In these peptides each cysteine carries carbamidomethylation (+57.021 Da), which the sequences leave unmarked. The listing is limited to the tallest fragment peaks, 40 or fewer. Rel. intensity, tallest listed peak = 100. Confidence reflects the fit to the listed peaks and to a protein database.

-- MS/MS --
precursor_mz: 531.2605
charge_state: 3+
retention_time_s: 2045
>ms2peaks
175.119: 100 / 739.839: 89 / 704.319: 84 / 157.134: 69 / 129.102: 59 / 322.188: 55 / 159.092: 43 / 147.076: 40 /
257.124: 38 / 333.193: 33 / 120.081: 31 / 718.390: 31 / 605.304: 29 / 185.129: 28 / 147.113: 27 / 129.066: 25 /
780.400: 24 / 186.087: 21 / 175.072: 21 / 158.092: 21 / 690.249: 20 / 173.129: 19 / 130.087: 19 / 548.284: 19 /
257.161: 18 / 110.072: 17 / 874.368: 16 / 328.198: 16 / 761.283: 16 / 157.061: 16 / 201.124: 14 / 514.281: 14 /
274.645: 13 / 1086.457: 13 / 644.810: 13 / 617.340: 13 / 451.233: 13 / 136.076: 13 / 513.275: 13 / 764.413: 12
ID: LACEREDLGPEFR - fairly high
Mods: only the fixed ones
Molecular formula: C67H106N20O23S
Theoretical neutral mass: 1590.7460 Da
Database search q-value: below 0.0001
Protein: UTP--glucose-1-phosphate uridylyltransferase (galU, A0ABY6I6N6)
Protein positions: 285-297
Neutral mass: 1590.760 Da
Residues the ladder does not order: C3-D7
Annotated peaks:
175.119,y1
739.839,y12++
704.319,y11++
157.134,a2
322.188,y2
120.081,Imm-F
718.390,y6
605.304,y5
185.129,b2
158.092,y1-NH3
548.284,y4
874.368,b7
274.645,y4++
451.233,y3

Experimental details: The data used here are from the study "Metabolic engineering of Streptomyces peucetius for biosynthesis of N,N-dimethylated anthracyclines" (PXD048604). The sample was prepared from Streptomyces peucetius subsp. caesius. Proteins were cut into peptides with trypsin. Instrument and fragmentation method: Q Exactive HF, HCD.